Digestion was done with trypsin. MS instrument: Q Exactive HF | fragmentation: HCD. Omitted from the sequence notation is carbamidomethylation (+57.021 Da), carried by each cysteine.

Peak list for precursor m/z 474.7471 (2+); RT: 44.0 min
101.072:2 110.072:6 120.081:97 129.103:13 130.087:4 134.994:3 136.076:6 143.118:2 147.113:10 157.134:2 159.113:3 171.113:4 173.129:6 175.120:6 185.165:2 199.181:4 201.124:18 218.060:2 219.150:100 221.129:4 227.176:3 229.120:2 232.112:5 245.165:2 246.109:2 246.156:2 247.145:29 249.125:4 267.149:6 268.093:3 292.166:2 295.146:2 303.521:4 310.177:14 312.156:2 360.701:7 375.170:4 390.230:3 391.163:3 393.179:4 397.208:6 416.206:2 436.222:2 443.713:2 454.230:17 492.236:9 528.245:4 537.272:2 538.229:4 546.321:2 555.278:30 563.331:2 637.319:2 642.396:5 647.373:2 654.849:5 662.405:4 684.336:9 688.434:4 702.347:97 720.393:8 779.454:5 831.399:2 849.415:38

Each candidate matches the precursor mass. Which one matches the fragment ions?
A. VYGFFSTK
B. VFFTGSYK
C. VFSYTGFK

B
The number of matched b and y ions is 2 for A, 8 for B and 4 for C.

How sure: 0.99
Assignments: immonium F = 120.081, y1-H2O = 129.103, y1-NH3 = 130.087, immonium Y = 136.076, y1 = 147.113, a2 = 219.150, int. FT-CO = 221.129, int. TGS = 246.109, b2 = 247.145, int. FT = 249.125, int. FF-CO = 267.149, y2-H2O = 292.166, int. FF = 295.146, y2 = 310.177, int. FTGS = 393.179, y3 = 397.208, y7-H2O 2+ = 416.206, y4-H2O = 436.222, y4 = 454.230, y5-H2O = 537.272, y5 = 555.278, y6-H2O = 684.336, y6 = 702.347, y7-H2O = 831.399, y7 = 849.415